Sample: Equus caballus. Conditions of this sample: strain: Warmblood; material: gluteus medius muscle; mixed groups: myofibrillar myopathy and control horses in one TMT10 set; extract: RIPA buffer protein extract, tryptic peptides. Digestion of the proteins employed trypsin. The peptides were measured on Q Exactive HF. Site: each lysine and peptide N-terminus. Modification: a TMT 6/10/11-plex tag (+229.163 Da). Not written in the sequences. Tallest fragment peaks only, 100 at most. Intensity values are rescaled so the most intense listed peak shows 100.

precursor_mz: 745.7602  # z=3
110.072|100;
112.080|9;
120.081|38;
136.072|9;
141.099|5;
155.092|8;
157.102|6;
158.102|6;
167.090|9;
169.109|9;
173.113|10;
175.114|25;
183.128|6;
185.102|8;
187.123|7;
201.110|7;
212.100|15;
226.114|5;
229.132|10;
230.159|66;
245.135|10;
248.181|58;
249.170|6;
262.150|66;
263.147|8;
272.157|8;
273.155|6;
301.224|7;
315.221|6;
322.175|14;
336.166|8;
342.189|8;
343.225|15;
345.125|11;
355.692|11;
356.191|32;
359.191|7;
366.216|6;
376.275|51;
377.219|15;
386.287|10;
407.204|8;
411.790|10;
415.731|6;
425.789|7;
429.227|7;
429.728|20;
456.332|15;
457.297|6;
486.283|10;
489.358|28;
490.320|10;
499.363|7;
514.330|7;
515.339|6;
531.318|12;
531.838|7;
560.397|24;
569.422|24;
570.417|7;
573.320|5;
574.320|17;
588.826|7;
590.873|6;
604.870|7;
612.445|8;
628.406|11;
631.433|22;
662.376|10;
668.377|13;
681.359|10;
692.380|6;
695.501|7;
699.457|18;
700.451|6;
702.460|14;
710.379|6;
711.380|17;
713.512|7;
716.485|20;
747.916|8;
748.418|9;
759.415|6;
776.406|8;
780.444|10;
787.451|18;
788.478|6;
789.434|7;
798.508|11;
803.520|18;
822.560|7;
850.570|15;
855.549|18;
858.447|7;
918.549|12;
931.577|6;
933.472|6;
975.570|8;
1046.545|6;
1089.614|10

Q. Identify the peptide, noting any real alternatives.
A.
- LLLFSDGNSQGATAAAIK (confidence 99%)

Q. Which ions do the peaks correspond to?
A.
imm(F)	120.081
y5-NH3^2+	343.225
y1	376.275
y2	489.358
y3	560.397
b3	569.422
y4	631.433
b4	716.485
b5	803.520
b6	918.549
y8	931.577
b7	975.570
b8	1089.614